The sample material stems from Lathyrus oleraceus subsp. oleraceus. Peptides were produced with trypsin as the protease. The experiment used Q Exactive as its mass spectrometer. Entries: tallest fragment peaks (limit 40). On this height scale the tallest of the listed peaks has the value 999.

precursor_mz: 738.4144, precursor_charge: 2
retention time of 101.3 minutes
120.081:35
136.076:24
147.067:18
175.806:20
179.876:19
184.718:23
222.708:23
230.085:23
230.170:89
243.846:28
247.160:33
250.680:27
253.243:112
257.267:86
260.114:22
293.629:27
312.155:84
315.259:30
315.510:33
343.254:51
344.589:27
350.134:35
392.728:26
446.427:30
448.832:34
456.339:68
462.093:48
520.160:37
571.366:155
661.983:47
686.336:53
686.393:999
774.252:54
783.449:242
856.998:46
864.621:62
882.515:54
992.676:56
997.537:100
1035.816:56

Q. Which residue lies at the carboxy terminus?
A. F (phenylalanine).

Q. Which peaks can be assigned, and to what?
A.
* 343.254 = b1 +(tmt)-L
* 456.339 = b2 +L
* 571.366 = b3 +D
* 686.393 = b4 +D
* 783.449 = b5 +P
* 882.515 = b6 +V
* 997.537 = b7 +D
* 315.259 = a1
* 312.155 = internal-DPV
* 120.081 = imm. F
* 230.170 = intact tag

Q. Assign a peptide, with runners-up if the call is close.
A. (tmt)-LLDDPVDSIIF
Confidence: confident
Other contenders: none close

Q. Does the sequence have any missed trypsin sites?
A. Zero.